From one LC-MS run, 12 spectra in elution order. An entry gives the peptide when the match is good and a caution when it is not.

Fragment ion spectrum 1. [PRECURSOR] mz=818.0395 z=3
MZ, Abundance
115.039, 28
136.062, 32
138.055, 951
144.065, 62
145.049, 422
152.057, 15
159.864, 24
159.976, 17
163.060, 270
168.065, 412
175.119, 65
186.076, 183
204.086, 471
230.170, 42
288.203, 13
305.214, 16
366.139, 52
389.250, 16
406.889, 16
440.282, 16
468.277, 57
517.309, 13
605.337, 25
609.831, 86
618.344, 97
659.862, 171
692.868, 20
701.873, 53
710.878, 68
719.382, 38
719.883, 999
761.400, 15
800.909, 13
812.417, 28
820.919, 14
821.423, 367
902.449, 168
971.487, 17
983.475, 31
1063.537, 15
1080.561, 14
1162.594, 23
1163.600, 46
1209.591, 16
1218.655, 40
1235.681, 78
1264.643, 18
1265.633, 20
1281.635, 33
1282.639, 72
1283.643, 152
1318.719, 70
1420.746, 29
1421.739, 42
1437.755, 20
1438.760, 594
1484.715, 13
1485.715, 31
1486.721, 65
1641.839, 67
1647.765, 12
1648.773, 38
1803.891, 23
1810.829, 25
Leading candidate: (tmtpro)-YHN(HexNAc2Hex5)QTLR
Match confidence: 90%
Chemical formula: C94[13C]7H163N17[15N]2O50
Intensity explained: 69%
Source protein: Cation-independent mannose-6-phosphate receptor (IGF2R, P11717)
Protein positions: 398-404
Taxon: Homo sapiens
Annotated peaks:
175.119,y1
288.203,y2
389.250,y3
517.309,y4
468.277,b1
605.337,b2
719.382,b3
440.282,a1
138.055,oxonium HexNAc fragment
144.065,oxonium HexNAc fragment
168.065,oxonium HexNAc-2H2O
186.076,oxonium HexNAc-H2O
204.086,oxonium HexNAc
366.139,oxonium HexHexNAc
618.344,Y0++
719.883,Y1++
821.423,Y2++
902.449,Y3++
983.475,Y4++
1235.681,Y0
1438.760,Y1
1641.839,Y2
1803.891,Y3
305.214,cleaved tag

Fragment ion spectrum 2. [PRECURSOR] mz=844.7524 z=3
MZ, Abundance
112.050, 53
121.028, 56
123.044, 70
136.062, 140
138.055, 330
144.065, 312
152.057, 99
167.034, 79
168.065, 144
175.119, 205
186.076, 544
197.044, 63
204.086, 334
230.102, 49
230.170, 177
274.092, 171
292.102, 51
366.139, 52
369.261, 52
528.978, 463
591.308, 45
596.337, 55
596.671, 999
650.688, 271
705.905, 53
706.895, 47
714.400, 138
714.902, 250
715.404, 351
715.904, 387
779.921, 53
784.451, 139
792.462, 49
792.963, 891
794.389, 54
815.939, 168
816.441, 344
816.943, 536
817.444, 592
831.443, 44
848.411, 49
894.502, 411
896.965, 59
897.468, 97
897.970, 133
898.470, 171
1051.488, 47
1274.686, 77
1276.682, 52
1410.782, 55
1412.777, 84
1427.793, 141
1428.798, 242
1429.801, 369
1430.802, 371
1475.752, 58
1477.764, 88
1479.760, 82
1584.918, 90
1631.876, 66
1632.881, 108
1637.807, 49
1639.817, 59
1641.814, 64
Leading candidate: unassigned

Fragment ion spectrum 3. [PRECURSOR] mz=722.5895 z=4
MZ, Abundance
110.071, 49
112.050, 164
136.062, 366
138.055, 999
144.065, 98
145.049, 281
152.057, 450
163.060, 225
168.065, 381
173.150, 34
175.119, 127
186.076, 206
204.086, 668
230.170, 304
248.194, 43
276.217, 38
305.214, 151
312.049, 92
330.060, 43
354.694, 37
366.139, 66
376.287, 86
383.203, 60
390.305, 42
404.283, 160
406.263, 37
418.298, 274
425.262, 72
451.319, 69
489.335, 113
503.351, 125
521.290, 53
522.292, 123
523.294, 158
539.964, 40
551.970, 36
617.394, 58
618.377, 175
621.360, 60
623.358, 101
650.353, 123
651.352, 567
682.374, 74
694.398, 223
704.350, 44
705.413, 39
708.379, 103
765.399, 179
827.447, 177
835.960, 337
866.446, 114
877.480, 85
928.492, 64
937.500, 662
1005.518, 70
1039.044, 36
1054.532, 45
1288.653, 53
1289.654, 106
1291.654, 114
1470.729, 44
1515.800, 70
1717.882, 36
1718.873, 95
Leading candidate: (tmtpro)-VVN(HexNAc2Hex5)STTGPGEHLR
Match confidence: 90%
Chemical formula: C111[13C]7H196N22[15N]2O58
Intensity explained: 48%
Source protein: Thrombospondin-1 (THBS1, P07996)
Protein positions: 1065-1077
Taxon: Homo sapiens
Annotated peaks:
175.119,y1
425.262,y3
708.379,y6
354.694,y6++
765.399,y7
383.203,y7++
866.446,y8
1054.532,y10
404.283,b1
503.351,b2
617.394,b3
376.287,a1
138.055,oxonium HexNAc fragment
144.065,oxonium HexNAc fragment
168.065,oxonium HexNAc-2H2O
186.076,oxonium HexNAc-H2O
204.086,oxonium HexNAc
366.139,oxonium HexHexNAc
835.960,Y0++
937.500,Y1++
1039.044,Y2++
110.071,imm. H
305.214,cleaved tag

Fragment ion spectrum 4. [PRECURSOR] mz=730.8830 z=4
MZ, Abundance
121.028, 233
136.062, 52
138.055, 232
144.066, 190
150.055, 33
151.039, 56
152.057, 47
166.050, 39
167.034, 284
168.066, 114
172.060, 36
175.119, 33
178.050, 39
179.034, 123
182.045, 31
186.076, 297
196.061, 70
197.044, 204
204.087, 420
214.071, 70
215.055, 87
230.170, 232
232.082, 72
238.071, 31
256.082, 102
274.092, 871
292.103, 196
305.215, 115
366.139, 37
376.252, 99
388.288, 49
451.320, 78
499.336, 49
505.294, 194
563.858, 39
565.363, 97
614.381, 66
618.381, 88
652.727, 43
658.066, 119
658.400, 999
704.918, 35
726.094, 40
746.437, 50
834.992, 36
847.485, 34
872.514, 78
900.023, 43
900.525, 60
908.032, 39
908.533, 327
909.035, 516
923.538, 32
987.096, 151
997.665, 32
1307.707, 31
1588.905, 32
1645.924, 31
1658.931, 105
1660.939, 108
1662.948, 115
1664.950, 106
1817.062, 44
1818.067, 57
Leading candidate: (tmtpro)-AEIQT(O-HexNAc1Hex1NeuAc2)EK(tmtpro)NK(tmtpro)
Match confidence: 90%
Chemical formula: C104[13C]21H209N19[15N]6O52
Intensity explained: 54%
Source protein: Mannosyl-oligosaccharide 1,2-alpha-mannosidase IB (MAN1A2, O60476)
Protein positions: 135-143
Taxon: Homo sapiens
Annotated peaks:
451.320,y1
565.363,y2
997.665,y3
499.336,y3++
563.858,y4++
614.381,y5++
376.252,b1
505.294,b2
618.381,b3
746.437,b4
847.485,b5
704.918,b7++
138.055,oxonium HexNAc fragment
144.066,oxonium HexNAc fragment
168.066,oxonium HexNAc-2H2O
186.076,oxonium HexNAc-H2O
204.087,oxonium HexNAc
274.092,oxonium NeuAc-H2O
292.103,oxonium NeuAc
366.139,oxonium HexHexNAc
658.400,Y0+++
726.094,Y1+++
987.096,Y0++
305.215,cleaved tag

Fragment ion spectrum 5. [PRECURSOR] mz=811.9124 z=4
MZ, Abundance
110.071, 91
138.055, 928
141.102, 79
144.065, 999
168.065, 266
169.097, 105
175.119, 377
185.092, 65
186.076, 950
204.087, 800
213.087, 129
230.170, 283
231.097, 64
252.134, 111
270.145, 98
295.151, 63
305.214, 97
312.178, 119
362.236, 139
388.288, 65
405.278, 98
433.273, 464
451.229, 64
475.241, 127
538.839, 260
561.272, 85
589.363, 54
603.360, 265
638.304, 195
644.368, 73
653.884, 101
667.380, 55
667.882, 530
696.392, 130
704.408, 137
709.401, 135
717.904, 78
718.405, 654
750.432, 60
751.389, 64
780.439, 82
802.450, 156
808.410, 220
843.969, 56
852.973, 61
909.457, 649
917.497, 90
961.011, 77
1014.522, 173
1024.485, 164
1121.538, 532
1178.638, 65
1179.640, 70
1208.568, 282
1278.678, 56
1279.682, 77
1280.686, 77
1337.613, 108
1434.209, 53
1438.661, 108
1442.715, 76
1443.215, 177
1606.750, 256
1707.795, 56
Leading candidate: (tmtpro)-GAPNK(tmtpro)EETPATESPDTGLYYHR with O-linked sugar of composition HexNAc1 (+203.079 Da) (unlocalised)
Match confidence: 90%
Annotated peaks:
175.119,y1
312.178,y2
475.241,y3
638.304,y4
751.389,y5
808.410,y6
270.145,y6+++
909.457,y7
1024.485,y8
1121.538,y9
561.272,y9++
1208.568,y10
1337.613,y11
1438.661,y12
1606.750,y14
1707.795,y15
362.236,b1
433.273,b2
644.368,b4
538.839,b5++
603.360,b6++
667.882,b7++
718.405,b8++
802.450,b10++
852.973,b11++
917.497,b12++
961.011,b13++
1434.209,b21++
295.151,y2-NH3
709.401,b8-H2O++
843.969,b11-H2O++
405.278,a2
138.055,oxonium HexNAc fragment
144.065,oxonium HexNAc fragment
168.065,oxonium HexNAc-2H2O
186.076,oxonium HexNAc-H2O
204.087,oxonium HexNAc
1014.522,Y0+++
141.102,internal AP-CO
169.097,internal AP
185.092,internal SP
213.087,internal PD
231.097,internal ET
110.071,imm. H
305.214,cleaved tag

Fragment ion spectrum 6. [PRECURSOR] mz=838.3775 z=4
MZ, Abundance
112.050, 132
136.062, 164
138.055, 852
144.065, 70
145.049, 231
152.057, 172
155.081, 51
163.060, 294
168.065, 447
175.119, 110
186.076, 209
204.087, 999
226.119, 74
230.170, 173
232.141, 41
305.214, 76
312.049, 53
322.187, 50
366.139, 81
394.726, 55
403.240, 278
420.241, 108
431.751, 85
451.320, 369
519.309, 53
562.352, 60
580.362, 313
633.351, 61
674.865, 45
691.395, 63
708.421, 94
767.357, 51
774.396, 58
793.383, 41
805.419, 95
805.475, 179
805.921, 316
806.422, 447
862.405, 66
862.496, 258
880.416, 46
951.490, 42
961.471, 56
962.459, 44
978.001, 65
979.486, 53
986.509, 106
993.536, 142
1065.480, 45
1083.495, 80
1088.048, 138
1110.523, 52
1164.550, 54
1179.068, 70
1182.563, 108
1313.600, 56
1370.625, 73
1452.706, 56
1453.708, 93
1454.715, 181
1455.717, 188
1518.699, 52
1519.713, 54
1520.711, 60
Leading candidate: (tmtpro)-DVNC(cam)SVMGPQEK(tmtpro) with an N-glycan of about 1378 Da, composition not settled
Match confidence: 90%
Annotated peaks:
451.320,y1
580.362,y2
708.421,y3
805.475,y4
403.240,y4++
862.496,y5
431.751,y5++
993.536,y6
1453.708,y10
420.241,b1
519.309,b2
633.351,b3
793.383,b4
880.416,b5
979.486,b6
1110.523,b7
562.352,y2-H2O
691.395,y3-NH3
394.726,y4-NH3++
862.405,b5-H2O
961.471,b6-H2O
962.459,b6-NH3
951.490,a6
138.055,oxonium HexNAc fragment
144.065,oxonium HexNAc fragment
168.065,oxonium HexNAc-2H2O
186.076,oxonium HexNAc-H2O
204.087,oxonium HexNAc
366.139,oxonium HexHexNAc
986.509,Y0++
1088.048,Y1++
155.081,internal GP
226.119,internal PQ
305.214,cleaved tag

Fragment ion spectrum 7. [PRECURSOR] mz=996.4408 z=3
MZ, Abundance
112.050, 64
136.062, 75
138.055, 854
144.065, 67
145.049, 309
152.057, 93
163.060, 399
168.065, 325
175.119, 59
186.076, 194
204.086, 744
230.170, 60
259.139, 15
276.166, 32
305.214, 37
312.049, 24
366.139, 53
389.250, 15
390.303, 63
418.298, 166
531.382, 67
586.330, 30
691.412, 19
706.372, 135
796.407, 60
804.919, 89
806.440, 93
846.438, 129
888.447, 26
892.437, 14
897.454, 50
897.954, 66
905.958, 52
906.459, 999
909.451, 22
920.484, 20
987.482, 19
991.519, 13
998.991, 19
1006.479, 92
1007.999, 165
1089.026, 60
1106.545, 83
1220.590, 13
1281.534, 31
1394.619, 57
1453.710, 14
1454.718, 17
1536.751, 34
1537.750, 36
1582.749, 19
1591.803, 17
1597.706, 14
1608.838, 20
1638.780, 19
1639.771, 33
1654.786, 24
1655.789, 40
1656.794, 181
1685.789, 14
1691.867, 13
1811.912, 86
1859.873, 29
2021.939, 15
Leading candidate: (tmtpro)-ILC(cam)DNADN(HexNAc2Hex6)ITR
Match confidence: 90%
Chemical formula: C112[13C]7H200N20[15N]2O63S
Intensity explained: 65%
Source protein: Peroxidasin homolog (PXDN, Q92626)
Protein positions: 1273-1283
Taxon: Homo sapiens
Annotated peaks:
175.119,y1
276.166,y2
389.250,y3
418.298,b1
531.382,b2
691.412,b3
806.440,b4
920.484,b5
991.519,b6
1106.545,b7
1220.590,b8
259.139,y2-NH3
390.303,a1
138.055,oxonium HexNAc fragment
144.065,oxonium HexNAc fragment
168.065,oxonium HexNAc-2H2O
186.076,oxonium HexNAc-H2O
204.086,oxonium HexNAc
366.139,oxonium HexHexNAc
804.919,Y0++
906.459,Y1++
1007.999,Y2++
1089.026,Y3++
1608.838,Y0
1811.912,Y1
305.214,cleaved tag

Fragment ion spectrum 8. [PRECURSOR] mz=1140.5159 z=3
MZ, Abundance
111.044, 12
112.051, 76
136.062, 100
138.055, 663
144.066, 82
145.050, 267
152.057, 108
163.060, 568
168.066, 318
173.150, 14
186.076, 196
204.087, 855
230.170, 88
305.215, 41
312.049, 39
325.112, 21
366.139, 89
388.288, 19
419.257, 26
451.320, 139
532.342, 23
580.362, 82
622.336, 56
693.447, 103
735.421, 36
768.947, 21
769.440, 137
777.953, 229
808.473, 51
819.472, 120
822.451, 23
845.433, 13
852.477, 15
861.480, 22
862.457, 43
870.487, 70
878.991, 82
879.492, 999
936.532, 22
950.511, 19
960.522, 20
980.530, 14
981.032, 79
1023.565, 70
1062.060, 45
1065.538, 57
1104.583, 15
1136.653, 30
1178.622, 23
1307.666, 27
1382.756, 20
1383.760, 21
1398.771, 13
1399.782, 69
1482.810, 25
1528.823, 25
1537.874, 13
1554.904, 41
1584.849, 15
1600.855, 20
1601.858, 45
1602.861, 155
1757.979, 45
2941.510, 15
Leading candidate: (tmtpro)-N(HexNAc2Hex9)ISQDLEK(tmtpro)
Match confidence: 90%
Chemical formula: C125[13C]14H233N15[15N]4O77
Intensity explained: 63%
Source protein: Laminin subunit gamma-1 (LAMC1, P11047)
Protein positions: 1241-1248
Taxon: Homo sapiens
Annotated peaks:
451.320,y1
580.362,y2
693.447,y3
808.473,y4
936.532,y5
1023.565,y6
1136.653,y7
419.257,b1
532.342,b2
862.457,b5
1104.583,b7
845.433,b5-NH3
138.055,oxonium HexNAc fragment
144.066,oxonium HexNAc fragment
168.066,oxonium HexNAc-2H2O
186.076,oxonium HexNAc-H2O
204.087,oxonium HexNAc
366.139,oxonium HexHexNAc
777.953,Y0++
879.492,Y1++
981.032,Y2++
1062.060,Y3++
1554.904,Y0
1757.979,Y1
305.215,cleaved tag

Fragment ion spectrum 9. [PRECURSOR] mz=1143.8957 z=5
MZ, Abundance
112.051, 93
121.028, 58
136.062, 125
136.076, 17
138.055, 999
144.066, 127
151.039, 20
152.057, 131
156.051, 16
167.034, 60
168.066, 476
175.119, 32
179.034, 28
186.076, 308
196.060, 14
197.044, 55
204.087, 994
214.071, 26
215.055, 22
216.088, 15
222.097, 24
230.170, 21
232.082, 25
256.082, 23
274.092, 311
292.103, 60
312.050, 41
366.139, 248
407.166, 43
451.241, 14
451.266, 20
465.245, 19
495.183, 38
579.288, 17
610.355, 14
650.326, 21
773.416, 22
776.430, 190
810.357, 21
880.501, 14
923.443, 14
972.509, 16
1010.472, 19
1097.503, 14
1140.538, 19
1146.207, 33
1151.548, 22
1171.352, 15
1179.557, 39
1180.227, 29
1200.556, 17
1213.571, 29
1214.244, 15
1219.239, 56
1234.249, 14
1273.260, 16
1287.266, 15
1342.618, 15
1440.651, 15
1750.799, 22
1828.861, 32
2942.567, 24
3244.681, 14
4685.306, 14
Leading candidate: (tmtpro)-C(cam)NAC(cam)LSSPC(cam)K(tmtpro)NNGTC(cam)TQDPVELYR, glycosylated (about 2263 Da of glycan, composition uncertain)
Match confidence: 90%
Annotated peaks:
175.119,y1
451.266,y3
776.430,y6
465.245,b1
579.288,b2
650.326,b3
810.357,b4
923.443,b5
1010.472,b6
1097.503,b7
1213.571,y18-NH3++
138.055,oxonium HexNAc fragment
144.066,oxonium HexNAc fragment
168.066,oxonium HexNAc-2H2O
186.076,oxonium HexNAc-H2O
204.087,oxonium HexNAc
274.092,oxonium NeuAc-H2O
292.103,oxonium NeuAc
366.139,oxonium HexHexNAc
1151.548,Y0+++
1219.239,Y1+++
136.076,imm. Y

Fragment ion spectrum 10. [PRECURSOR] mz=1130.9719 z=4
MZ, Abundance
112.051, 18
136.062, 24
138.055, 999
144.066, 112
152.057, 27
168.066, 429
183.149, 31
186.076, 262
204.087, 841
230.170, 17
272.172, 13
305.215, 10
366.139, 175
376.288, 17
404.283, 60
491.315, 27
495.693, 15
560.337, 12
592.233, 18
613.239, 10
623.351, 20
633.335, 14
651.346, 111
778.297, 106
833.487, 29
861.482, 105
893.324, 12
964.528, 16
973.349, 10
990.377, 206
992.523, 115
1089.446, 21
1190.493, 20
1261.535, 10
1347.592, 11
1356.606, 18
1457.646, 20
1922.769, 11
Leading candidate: unknown

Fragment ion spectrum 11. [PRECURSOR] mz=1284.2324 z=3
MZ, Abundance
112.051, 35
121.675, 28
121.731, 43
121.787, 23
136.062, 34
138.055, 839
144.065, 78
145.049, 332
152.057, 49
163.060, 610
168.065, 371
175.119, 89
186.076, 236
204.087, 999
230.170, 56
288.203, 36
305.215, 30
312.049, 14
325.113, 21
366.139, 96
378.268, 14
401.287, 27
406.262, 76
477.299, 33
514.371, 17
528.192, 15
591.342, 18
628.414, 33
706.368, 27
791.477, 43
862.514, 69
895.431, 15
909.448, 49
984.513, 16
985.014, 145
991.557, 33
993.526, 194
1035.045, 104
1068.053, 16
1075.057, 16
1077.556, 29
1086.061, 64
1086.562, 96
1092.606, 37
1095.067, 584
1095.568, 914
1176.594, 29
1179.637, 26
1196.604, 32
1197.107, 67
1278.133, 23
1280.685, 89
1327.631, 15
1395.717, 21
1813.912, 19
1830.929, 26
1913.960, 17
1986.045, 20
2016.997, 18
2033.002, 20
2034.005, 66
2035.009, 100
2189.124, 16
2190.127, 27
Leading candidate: (tmtpro)-TAN(HexNAc2Hex9)DTSTEAYNLLLR
Match confidence: 90%
Chemical formula: C149[13C]7H257N23[15N]2O85
Intensity explained: 71%
Source protein: Laminin subunit gamma-1 (LAMC1, P11047)
Protein positions: 1203-1217
Taxon: Homo sapiens
Annotated peaks:
175.119,y1
288.203,y2
401.287,y3
514.371,y4
628.414,y5
791.477,y6
862.514,y7
991.557,y8
1092.606,y9
1179.637,y10
1280.685,y11
1395.717,y12
406.262,b1
477.299,b2
591.342,b3
706.368,b4
378.268,a1
138.055,oxonium HexNAc fragment
144.065,oxonium HexNAc fragment
168.065,oxonium HexNAc-2H2O
186.076,oxonium HexNAc-H2O
204.087,oxonium HexNAc
366.139,oxonium HexHexNAc
528.192,oxonium Hex2HexNAc
993.526,Y0++
1095.067,Y1++
1196.604,Y2++
1986.045,Y0
2189.124,Y1
305.215,cleaved tag
1095.568,Y1++ isotope
1197.107,Y2++ isotope
2190.127,Y1 isotope

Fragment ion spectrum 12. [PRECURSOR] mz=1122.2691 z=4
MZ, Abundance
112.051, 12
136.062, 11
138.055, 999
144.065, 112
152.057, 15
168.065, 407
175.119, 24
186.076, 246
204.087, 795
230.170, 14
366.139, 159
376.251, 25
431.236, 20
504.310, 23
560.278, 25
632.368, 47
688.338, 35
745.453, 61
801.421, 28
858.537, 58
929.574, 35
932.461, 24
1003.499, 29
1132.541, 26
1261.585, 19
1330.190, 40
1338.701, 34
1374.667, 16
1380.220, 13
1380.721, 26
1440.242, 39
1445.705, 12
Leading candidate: (tmtpro)-AQQLLANSTALEEAMLQEQQR with an N-glycan of about 1810 Da, composition not settled
Match confidence: 90%
Annotated peaks:
175.119,y1
431.236,y3
560.278,y4
688.338,y5
801.421,y6
932.461,y7
1003.499,y8
1132.541,y9
1261.585,y10
1374.667,y11
1445.705,y12
376.251,b1
504.310,b2
632.368,b3
745.453,b4
858.537,b5
929.574,b6
138.055,oxonium HexNAc fragment
144.065,oxonium HexNAc fragment
168.065,oxonium HexNAc-2H2O
186.076,oxonium HexNAc-H2O
204.087,oxonium HexNAc
366.139,oxonium HexHexNAc
1338.701,Y0++
1440.242,Y1++

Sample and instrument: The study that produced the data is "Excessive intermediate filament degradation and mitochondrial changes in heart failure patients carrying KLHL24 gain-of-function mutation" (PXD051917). The sample comes from Homo sapiens. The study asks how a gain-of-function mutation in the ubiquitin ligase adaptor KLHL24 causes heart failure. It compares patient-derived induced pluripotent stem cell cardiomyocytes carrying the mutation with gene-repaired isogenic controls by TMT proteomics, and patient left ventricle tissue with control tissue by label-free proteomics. The sample was digested using trypsin. Spectra were recorded on Orbitrap Exploris 480 using HCD fragmentation.